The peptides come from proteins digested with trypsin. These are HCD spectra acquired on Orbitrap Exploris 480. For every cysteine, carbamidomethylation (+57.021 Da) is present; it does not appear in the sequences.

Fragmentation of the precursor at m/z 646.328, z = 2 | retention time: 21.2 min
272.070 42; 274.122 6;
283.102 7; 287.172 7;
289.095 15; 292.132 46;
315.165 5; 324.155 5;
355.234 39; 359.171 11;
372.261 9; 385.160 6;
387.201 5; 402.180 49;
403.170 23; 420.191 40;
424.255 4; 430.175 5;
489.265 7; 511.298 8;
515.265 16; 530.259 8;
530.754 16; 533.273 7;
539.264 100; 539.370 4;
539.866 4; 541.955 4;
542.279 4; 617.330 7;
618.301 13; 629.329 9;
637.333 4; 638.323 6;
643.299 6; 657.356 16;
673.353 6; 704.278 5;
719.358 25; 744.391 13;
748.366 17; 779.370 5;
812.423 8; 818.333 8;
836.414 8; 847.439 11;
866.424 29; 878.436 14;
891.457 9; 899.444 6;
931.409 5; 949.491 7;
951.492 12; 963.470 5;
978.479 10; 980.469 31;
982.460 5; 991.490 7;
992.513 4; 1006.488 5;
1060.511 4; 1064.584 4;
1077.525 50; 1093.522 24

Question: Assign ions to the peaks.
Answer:
489.265,y4
618.301,y5
719.358,y6
866.424,y7
980.469,y8
1077.525,y9
539.264,y9^2
530.259,y9-H2O^2
530.754,y9-NH3^2
637.333,precursor-H2O^2
359.171,internal-PNF

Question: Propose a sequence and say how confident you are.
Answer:
#1 TLPNFTEDNIK, probability 99%

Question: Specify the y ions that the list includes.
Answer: y4, y5, y6, y7, y8 and y9.

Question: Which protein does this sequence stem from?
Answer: Serine protein kinase (BHS09_29135, A0AAE6G501), residues 434 to 444; the same sequence is also encoded elsewhere (other genes: 1).

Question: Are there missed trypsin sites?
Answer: No missed cleavages.